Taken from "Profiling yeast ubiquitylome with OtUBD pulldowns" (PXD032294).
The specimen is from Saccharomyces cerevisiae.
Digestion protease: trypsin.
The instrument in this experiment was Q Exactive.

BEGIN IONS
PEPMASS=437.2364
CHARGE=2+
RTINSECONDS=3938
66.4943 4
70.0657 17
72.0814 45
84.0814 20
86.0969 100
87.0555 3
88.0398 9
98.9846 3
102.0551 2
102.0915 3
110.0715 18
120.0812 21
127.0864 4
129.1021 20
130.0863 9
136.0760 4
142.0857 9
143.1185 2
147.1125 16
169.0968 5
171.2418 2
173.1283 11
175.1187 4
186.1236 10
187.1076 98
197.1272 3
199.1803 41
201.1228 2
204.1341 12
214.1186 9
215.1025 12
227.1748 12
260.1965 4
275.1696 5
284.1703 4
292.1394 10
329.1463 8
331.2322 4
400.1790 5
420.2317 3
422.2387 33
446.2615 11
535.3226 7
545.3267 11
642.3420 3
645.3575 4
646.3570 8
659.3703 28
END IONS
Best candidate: DVNVDALK
Chance of being right: 0.99
Formula: C37H64N10O14
Calculated mass: 872.4603 Da
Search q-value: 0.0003
Taxon: Saccharomyces cerevisiae
Stretches of unproven order: D1-V2
Marked peaks: 72.0814 -> Imm-V; 84.0814 -> Imm-K-17; 86.0969 -> Imm-L/I; 87.0555 -> Imm-N; 88.0398 -> a1; 129.1021 -> y1-18; 130.0863 -> y1-17; 147.1125 -> y1; 186.1236 -> internal-VN-28; 187.1076 -> a2; 214.1186 -> internal-VN; 215.1025 -> b2; 260.1965 -> y2; 329.1463 -> b3; 331.2322 -> y3; 400.1790 -> internal-NVDA; 446.2615 -> y4; 545.3267 -> y5; 642.3420 -> y6-17; 659.3703 -> y6